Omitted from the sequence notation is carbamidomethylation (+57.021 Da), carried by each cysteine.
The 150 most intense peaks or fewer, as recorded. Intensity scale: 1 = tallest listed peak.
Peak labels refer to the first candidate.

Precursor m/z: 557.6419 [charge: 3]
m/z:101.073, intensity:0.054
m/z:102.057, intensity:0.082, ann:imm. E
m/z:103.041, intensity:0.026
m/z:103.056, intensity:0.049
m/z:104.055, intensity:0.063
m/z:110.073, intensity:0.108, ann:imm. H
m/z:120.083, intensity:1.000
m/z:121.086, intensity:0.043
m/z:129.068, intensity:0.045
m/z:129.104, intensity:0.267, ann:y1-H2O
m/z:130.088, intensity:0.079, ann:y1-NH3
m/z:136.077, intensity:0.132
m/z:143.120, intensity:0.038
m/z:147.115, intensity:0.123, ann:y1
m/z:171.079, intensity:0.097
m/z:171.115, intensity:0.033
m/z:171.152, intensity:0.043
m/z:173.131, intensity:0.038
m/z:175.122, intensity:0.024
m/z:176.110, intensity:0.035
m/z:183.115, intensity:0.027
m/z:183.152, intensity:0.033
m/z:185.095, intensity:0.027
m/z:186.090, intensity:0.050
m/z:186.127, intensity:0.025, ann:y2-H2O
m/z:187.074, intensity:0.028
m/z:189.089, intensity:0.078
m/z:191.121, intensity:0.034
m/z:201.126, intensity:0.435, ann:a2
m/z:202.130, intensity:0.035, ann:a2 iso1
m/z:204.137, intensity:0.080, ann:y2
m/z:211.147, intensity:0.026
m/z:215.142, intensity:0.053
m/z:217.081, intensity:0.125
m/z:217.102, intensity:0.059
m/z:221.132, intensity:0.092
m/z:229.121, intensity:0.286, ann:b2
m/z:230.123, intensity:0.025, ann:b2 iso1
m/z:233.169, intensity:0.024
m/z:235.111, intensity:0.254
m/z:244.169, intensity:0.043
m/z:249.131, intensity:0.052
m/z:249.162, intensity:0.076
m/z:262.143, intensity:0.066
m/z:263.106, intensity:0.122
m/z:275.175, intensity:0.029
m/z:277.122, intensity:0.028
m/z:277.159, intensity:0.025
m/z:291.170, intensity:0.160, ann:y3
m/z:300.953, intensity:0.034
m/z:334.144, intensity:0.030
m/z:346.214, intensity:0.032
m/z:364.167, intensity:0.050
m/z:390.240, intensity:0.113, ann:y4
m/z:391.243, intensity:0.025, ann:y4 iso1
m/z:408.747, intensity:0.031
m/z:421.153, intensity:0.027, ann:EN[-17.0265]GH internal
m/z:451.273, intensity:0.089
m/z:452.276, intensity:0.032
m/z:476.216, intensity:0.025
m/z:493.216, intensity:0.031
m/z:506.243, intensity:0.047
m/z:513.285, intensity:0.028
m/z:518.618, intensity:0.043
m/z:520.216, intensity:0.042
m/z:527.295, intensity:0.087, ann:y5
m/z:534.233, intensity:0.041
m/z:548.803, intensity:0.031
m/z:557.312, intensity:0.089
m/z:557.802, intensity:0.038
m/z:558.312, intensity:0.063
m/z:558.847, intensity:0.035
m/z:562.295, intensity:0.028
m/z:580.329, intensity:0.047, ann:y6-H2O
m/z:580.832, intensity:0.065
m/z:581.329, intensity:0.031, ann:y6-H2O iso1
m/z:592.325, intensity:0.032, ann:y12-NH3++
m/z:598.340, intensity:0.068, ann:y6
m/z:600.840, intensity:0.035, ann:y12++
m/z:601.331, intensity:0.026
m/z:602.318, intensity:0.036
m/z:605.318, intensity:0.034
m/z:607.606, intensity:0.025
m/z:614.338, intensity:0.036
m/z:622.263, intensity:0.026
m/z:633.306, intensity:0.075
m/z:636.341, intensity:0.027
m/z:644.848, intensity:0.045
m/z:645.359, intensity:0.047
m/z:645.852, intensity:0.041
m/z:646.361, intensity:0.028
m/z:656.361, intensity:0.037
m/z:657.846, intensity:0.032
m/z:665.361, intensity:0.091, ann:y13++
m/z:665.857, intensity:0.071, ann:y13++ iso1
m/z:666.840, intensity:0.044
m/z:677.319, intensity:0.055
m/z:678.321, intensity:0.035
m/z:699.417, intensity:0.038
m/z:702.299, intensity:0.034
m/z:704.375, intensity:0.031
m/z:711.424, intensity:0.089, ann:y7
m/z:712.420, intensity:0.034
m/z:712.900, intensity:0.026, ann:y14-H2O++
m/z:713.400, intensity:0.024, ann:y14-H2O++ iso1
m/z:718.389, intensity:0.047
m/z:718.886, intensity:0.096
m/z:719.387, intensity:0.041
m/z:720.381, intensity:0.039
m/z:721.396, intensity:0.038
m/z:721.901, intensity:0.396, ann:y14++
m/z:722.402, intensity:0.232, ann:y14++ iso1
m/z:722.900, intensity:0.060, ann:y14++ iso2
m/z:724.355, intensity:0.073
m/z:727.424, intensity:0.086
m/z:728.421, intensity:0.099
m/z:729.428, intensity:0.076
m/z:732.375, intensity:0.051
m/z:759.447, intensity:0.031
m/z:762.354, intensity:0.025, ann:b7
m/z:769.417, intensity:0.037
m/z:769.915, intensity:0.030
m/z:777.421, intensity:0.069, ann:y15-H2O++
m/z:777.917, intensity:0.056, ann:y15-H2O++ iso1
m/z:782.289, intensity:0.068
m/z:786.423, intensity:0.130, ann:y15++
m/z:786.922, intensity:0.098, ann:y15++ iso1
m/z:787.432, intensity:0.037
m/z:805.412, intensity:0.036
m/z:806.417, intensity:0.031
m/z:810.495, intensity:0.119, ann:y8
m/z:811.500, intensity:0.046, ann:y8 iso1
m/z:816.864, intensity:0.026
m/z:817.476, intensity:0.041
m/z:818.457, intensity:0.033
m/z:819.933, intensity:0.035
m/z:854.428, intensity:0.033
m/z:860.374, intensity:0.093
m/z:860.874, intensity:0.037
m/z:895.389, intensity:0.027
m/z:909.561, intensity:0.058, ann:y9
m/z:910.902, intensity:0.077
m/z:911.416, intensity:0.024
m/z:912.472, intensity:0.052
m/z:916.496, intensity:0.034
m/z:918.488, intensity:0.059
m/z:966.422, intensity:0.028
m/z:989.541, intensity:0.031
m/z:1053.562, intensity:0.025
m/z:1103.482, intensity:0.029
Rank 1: VELEN[-17.0265]GHVVLAHVSGK [likely, 70%]

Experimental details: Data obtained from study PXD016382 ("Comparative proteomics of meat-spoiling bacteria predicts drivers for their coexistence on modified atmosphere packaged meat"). Sample details: material: bacterial cells; medium: meat simulation medium; time: exponential growth phase. Peptides were generated by digestion with trypsin. Setup: Q Exactive HF-X, HCD.